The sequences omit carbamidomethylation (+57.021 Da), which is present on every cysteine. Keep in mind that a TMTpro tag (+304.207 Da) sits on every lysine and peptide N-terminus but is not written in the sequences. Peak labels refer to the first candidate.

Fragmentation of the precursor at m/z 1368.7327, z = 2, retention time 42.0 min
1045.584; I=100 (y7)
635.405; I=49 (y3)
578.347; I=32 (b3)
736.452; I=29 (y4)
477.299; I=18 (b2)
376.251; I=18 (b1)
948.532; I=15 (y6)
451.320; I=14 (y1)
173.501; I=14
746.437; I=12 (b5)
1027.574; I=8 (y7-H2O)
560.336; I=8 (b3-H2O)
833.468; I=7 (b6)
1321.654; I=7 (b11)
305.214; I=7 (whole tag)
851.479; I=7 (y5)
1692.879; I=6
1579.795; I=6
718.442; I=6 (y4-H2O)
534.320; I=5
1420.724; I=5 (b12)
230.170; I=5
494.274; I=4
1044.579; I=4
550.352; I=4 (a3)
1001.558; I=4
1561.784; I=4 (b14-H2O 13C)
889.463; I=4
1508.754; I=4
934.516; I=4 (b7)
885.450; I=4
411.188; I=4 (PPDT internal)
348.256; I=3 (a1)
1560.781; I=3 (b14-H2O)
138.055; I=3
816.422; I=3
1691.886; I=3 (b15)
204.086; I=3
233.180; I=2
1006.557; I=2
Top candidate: ATTPASTANSDVSAIPPDTPSK 0.99
PTMs: only the fixed ones
Formula: C105[13C]14H196N26[15N]4O42
Calculated monoisotopic mass: 2735.4474 Da
Mass error: +1.2 ppm
Neutral mass: 2735.451 Da

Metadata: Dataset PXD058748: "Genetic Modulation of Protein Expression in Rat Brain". The sample was obtained from Rattus norvegicus. Experimental condition: material: whole brain. Proteins were subjected to digestion with trypsin. Which instrument and fragmentation? Orbitrap Fusion and HCD.